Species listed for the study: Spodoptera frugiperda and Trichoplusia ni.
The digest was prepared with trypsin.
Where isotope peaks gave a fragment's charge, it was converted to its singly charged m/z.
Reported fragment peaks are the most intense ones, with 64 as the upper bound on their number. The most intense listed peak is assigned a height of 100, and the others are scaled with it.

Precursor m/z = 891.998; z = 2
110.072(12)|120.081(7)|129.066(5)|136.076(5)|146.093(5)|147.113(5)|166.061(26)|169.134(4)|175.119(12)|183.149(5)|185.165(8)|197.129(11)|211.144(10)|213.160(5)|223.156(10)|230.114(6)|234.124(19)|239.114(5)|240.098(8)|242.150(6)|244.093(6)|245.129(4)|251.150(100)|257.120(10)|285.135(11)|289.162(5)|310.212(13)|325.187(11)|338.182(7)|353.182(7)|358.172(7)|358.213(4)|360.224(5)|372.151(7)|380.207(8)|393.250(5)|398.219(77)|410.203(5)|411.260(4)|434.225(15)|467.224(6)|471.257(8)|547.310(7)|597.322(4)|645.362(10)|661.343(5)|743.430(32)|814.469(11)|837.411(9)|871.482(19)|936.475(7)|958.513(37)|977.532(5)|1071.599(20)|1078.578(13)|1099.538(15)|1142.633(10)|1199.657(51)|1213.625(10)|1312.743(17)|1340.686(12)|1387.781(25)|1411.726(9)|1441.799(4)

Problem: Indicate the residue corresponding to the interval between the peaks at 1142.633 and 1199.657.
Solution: Spacing 57.024 -> glycine (G), residue mass 57.021.

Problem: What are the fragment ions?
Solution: y1 at 175.119; b2-H2O at 197.129; LGA internal at 242.150; y2 at 289.162; b3-H2O at 325.187; TQQ internal at 358.172; ISPI internal at 411.260; b4 at 471.257; y5 at 661.343; y7 at 871.482; y8 at 958.513; y9 at 1071.599; y10 at 1142.633; y11 at 1199.657; y12 at 1312.743

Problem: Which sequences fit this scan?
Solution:
1. LTQQLGAISPIC[Carbamidomethyl]LVNR	0.99

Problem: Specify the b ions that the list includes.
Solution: b4.

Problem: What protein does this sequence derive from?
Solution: 60S ribosomal export protein NMD3 (LOC118268211, A0A9R0EBX0, Spodoptera frugiperda), residues 262 to 277 (shared; other genes: 2).